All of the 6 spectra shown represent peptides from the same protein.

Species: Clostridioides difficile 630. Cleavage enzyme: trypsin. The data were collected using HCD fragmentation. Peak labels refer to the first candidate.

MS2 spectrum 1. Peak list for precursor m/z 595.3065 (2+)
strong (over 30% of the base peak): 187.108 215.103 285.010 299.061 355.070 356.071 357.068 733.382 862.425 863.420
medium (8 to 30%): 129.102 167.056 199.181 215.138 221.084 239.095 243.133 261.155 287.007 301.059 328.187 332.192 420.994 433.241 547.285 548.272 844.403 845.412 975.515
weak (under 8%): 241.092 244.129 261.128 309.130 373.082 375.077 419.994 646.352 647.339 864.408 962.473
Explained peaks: y2 +NK = 261.155 | y3 +A = 332.192 | y4 +T = 433.241 | y5 +N = 547.285 | y6 +V = 646.352 | y7 +S = 733.382 | y8 +E = 862.425 | y9 +I = 975.515 | b2 +DV = 215.103 | b3 +I = 328.187 | y1-H2O = 129.102 | y2-NH3 = 244.129 | a2 = 187.108 | internal IE-CO = 215.138 | internal IE = 243.133
Interpretation: DVIESVNTANK
Est. probability: 99%
Runners-up: none

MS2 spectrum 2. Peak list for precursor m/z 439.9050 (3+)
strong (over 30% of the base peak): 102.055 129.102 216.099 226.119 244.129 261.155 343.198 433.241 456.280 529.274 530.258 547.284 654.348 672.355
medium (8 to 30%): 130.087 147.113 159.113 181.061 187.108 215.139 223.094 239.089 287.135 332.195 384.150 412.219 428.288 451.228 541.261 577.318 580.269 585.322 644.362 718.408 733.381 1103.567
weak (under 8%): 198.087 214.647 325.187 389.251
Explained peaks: y1 +K = 147.113 | y2 +N = 261.155 | y3 +A = 332.195 | y4 +T = 433.241 | y5 +N = 547.284 | y7 +SV = 733.381 | b2 +KD = 244.129 | b3 +V = 343.198 | b4 +I = 456.280 | b5 +E = 585.322 | b6 +S = 672.355 | b10 2+ = 529.274 | y1-H2O = 129.102 | y1-NH3 = 130.087 | y5-NH3 = 530.258 | b2-H2O = 226.119 | b3-H2O = 325.187 | b6-H2O = 654.348 | a4 = 428.288 | a6 = 644.362 | internal SV-CO = 159.113 | internal SV = 187.108 | internal NT-H2O = 198.087 | internal NT = 216.099 | internal NTA = 287.135 | imm(E) = 102.055
Interpretation: KDVIESVNTANK
Est. probability: 99%
Runners-up: none

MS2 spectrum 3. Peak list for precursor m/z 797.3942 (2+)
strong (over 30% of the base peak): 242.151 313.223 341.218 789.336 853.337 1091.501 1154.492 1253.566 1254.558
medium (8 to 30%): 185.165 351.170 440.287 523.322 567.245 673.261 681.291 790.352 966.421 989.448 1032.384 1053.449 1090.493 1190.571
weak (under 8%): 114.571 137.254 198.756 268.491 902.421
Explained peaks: y3 +M(+15.99)GK = 351.170 | y5 +SE = 567.245 | y6 +N = 681.291 | y8 +GD = 853.337 | y9 +I = 966.421 | y10 +S = 1053.449 | y11 +T = 1154.492 | y12 +V = 1253.566 | b3 +GAL = 242.151 | b4 +V = 341.218 | b5 +V = 440.287 | y8-CH4SO = 789.336 | y9-CH4SO = 902.421 | y10-CH4SO = 989.448 | b6-H2O = 523.322 | a4 = 313.223
Interpretation: GALVVTSIGDNSEM(+15.99)GK
Est. probability: 99%
Runners-up: none

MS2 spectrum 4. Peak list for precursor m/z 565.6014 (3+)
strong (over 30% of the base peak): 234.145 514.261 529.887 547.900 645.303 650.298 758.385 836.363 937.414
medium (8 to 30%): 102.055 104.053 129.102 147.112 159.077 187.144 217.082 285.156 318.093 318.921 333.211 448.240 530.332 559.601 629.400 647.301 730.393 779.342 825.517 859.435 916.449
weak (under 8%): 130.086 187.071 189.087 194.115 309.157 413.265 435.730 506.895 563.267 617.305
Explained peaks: y1 +K = 147.112 | y2 +S = 234.145 | y3 +V = 333.211 | y4 +D = 448.240 | y5 +D = 563.267 | y6 +S = 650.298 | y7 +E = 779.342 | y8 +G = 836.363 | y9 +T = 937.414 | b4 = 514.261 | b5 +M = 645.303 | b6 +L = 758.385 | b7 +T = 859.435 | b8 +G = 916.449 | y1-H2O = 129.102 | y1-NH3 = 130.086 | a5 = 617.305 | a6 = 730.393 | p-H2O 3+ = 559.601 | internal TG = 159.077 | internal GE = 187.071 | internal ES-CO = 189.087 | internal ES = 217.082 | internal SDD = 318.093 | imm(E) = 102.055 | imm(M) = 104.053
Interpretation: IREDMLTGESDDVSK
Est. probability: 99%
Runners-up: none

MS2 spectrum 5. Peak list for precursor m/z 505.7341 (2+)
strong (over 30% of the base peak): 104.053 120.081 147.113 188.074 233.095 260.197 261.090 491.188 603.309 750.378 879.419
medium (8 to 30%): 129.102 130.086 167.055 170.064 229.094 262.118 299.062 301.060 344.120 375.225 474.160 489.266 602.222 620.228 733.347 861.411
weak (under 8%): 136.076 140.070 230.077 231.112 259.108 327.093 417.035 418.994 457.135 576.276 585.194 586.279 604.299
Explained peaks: y1 +K = 147.113 | y2 +I = 260.197 | y3 +D = 375.225 | y4 +N = 489.266 | y5 +N = 603.309 | y6 +F = 750.378 | y7 +E = 879.419 | b2 +ME = 261.090 | y1-H2O = 129.102 | y1-NH3 = 130.086 | y5-NH3 = 586.279 | y6-NH3 = 733.347 | y7-H2O = 861.411 | a2 = 233.095 | internal NN = 229.094 | internal ND = 230.077 | internal FN = 262.118 | internal NND = 344.120 | internal FNND = 491.188 | imm(M) = 104.053 | imm(F) = 120.081
Interpretation: MEFNNDIK
Est. probability: 99%
Runners-up: none

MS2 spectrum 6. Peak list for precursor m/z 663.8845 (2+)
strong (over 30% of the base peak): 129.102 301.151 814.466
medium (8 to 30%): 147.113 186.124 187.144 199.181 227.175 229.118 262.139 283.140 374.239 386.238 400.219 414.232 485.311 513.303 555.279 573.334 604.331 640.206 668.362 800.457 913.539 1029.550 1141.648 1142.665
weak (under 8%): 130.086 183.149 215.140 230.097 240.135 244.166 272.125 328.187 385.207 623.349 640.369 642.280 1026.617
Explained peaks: y1 +K = 147.113 | y3 +NI = 374.239 | y5 +TE = 604.331 | y7 +PL = 814.466 | y8 +V = 913.539 | y9 +I = 1026.617 | y10 +D = 1141.648 | b2 +GK = 186.124 | b3 +D = 301.151 | b4 +I = 414.232 | b5 +V = 513.303 | y1-H2O = 129.102 | y1-NH3 = 130.086 | b3-H2O = 283.140 | a4 = 386.238 | a5 = 485.311 | internal LT-CO = 187.144 | internal LT = 215.140 | internal DI = 229.118 | internal DIV = 328.187 | internal PLTEN = 555.279 | internal PLTENI = 668.362
Interpretation: GKDIVPLTENIK
Est. probability: 99%
Runners-up: none

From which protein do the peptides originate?
P-type Ca(2+) transporter (CD630_16370, Q186J2).

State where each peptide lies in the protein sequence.
MEFNNDIK (1-8), IREDMLTGESDDVSK (167-181), GALVVTSIGDNSEMGK (223-238), GKDIVPLTENIK (489-500), KDVIESVNTANK (564-575), DVIESVNTANK (565-575).

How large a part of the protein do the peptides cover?
Sequence coverage is 7% (63 of 919 residues).